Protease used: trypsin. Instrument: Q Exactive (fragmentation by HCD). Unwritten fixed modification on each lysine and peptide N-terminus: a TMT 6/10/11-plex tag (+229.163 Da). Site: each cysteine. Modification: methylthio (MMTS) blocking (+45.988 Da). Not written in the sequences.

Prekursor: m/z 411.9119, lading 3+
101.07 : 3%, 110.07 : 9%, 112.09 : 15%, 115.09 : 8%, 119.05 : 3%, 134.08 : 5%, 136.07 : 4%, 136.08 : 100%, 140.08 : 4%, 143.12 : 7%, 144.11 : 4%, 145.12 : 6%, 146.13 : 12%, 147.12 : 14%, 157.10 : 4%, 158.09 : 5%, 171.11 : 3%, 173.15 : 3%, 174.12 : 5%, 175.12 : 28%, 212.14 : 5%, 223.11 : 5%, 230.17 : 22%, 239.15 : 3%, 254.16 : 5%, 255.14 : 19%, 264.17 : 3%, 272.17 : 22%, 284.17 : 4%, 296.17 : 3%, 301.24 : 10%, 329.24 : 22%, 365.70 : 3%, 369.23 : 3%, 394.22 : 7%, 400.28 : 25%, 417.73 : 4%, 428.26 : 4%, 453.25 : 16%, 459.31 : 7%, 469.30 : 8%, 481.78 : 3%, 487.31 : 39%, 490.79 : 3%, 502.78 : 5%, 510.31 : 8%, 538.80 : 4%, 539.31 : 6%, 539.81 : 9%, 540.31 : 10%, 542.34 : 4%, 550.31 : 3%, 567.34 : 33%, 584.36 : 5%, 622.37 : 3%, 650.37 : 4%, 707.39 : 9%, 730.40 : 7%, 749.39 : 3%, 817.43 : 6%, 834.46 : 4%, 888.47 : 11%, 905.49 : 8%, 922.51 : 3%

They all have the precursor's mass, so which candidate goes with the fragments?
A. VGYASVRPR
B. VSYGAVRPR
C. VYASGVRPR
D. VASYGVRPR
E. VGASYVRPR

Which one? D, VASYGVRPR. b and y ion matches: 8 for A, 8 for B, 10 for C, 14 for D and 8 for E.

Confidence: 90%
Fragment assignments: immonium R-NH3 at 112.09 | immonium Y at 136.08 | internal-GV at 157.10 | y1-NH3 at 158.09 | y1 at 175.12 | intact tag at 230.17 | y2-H2O at 254.16 | y2-NH3 at 255.14 | y4²⁺ at 264.17 | y2 at 272.17 | y5-NH3²⁺ at 284.17 | a1 at 301.24 | b1 at 329.24 | y6-NH3²⁺ at 365.70 | b2 at 400.28 | y7²⁺ at 417.73 | y8²⁺ at 453.25 | a3 at 459.31 | b3-H2O at 469.30 | b7²⁺ at 481.78 | b3 at 487.31 | y4-NH3 at 510.31 | y5-NH3 at 567.34 | y5 at 584.36 | a4 at 622.37 | b4 at 650.37 | b5 at 707.39 | y6-NH3 at 730.40 | y7-NH3 at 817.43 | y7 at 834.46 | y8-NH3 at 888.47 | y8 at 905.49